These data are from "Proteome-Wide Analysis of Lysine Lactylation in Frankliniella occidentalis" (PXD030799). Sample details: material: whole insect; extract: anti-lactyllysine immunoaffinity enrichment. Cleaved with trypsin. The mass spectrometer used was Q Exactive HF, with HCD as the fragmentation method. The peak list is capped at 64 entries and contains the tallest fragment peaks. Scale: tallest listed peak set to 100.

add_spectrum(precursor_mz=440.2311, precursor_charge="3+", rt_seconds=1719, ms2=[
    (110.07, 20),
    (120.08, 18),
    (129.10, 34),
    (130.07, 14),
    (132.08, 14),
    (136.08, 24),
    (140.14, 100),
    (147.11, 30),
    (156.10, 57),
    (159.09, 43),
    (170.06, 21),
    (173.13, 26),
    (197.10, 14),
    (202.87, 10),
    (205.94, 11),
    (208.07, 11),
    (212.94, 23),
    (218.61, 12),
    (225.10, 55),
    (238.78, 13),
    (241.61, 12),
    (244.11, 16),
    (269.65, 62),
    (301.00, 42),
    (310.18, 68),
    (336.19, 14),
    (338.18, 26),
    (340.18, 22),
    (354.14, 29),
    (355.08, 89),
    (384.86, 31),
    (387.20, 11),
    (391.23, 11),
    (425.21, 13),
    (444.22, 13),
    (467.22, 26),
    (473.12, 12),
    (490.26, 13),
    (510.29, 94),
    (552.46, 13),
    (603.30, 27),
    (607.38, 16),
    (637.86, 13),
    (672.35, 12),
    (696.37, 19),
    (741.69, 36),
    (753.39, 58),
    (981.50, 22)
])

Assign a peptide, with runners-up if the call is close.
LSHEVGWK[+72.0211]YK, probable

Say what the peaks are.
110.07 (imm(H)), 129.10 (y1-H2O), 136.08 (imm(Y)), 147.11 (y1), 159.09 (imm(W)), 173.13 (a2), 310.18 (y2), 338.18 (b3), 340.18 (y4-NH3++), 354.14 (internal SHE), 444.22 (internal GWK[+72.0211]), 467.22 (b4), 510.29 (y3), 603.30 (y9++), 696.37 (y4), 753.39 (y5), 981.50 (y7)

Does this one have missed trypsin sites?
No, none.

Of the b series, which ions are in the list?
b3 and b4.

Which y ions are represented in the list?
y1, y2, y3, y4, y5, y7 and y9.